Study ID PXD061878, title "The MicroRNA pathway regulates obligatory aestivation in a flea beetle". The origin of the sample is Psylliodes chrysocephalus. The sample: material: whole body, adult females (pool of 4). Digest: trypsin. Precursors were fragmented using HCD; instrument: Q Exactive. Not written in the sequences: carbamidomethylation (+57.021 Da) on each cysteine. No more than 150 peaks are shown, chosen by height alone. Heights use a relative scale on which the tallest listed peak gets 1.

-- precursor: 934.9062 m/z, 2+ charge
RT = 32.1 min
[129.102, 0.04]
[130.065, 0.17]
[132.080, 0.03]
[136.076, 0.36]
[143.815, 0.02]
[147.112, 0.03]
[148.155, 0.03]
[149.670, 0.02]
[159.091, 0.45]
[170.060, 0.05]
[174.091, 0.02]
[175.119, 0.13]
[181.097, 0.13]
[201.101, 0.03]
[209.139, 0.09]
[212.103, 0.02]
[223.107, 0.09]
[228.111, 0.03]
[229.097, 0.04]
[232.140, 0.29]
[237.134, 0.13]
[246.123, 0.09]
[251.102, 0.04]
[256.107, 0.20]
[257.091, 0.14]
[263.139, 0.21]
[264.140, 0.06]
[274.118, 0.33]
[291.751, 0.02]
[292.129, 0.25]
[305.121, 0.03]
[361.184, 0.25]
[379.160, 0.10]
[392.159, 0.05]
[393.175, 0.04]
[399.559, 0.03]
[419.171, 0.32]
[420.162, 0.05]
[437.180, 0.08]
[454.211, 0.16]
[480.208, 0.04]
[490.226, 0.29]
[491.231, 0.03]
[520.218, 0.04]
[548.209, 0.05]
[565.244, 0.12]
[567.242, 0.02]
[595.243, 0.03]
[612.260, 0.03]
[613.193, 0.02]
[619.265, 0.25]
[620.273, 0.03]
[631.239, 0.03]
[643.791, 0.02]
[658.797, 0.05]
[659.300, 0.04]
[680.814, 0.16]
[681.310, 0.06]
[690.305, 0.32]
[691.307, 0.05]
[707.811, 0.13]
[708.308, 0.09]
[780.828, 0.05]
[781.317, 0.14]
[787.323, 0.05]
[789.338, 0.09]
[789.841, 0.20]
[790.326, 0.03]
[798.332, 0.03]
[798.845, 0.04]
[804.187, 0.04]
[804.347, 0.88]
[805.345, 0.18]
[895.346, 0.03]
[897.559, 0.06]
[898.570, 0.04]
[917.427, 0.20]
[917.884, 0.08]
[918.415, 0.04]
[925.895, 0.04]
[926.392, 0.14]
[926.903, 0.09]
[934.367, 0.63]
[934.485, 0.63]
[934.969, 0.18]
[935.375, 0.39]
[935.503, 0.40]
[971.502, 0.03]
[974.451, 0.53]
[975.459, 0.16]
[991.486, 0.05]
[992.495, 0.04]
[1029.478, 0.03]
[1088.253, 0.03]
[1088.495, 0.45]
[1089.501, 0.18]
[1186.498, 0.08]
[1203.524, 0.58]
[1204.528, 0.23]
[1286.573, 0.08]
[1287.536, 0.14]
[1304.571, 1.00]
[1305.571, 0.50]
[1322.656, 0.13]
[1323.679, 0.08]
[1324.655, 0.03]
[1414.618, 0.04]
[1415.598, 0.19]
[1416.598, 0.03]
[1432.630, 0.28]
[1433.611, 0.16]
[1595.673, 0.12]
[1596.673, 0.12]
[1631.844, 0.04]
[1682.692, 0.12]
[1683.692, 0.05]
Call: WSYQTDNGINAEEEGR
Estimated confidence: 0.99
Molecular formula: C78H113N23O31 | Backbone bonds with an ion: 14 of 15 | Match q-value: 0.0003 | Protein match: Uncharacterized protein (PSYICH_LOCUS6057, A0A9P0CRV6) | Protein positions: 47-62 | Protein's organism: Psylliodes chrysocephalus | Observed mass: 1867.798 Da | Order not fixed by the main ion series: W1-S2
Explained peaks: 136.076 is Imm-Y | 159.091 is Imm-W | 175.119 is y1 | 223.107 is int. SY-CO | 232.140 is y2 | 246.123 is a2 | 251.102 is int. SY | 256.107 is b2-H2O | 274.118 is b2 | 292.129 is int. YQ | 361.184 is y3 | 379.160 is int. SYQ | 393.175 is int. YQT | 419.171 is b3-H2O | 437.180 is b3 | 480.208 is int. SYQT | 490.226 is y4 | 491.231 is y4 iso1 | 548.209 is b4-NH3 | 565.244 is b4 | 619.265 is y5 | 620.273 is y5 iso1 | 643.791 is y12-H2O^2 | 690.305 is y6 | 691.307 is y6 iso1 | 707.811 is y13-H2O^2 | 708.308 is y13-H2O^2 iso1 | 781.317 is b6 | 787.323 is y7-NH3 | 789.338 is y14-H2O^2 | 789.841 is y14-NH3^2 | 804.347 is y7 | 805.345 is y7 iso1 | 895.346 is b7 | 917.427 is y8 | 925.895 is parent-H2O^2 | 926.392 is parent-NH3^2 | 974.451 is y9 | 975.459 is y9 iso1 | 1088.495 is y10 | 1089.501 is y10 iso1 | 1186.498 is y11-NH3 | 1203.524 is y11 | 1204.528 is y11 iso1 | 1286.573 is y12-H2O | 1287.536 is y12-NH3 | 1304.571 is y12 | 1305.571 is y12 iso1 | 1414.618 is y13-H2O | 1415.598 is y13-NH3 | 1416.598 is y13-NH3 iso1 | 1432.630 is y13 | 1595.673 is y14 | 1596.673 is y14 iso1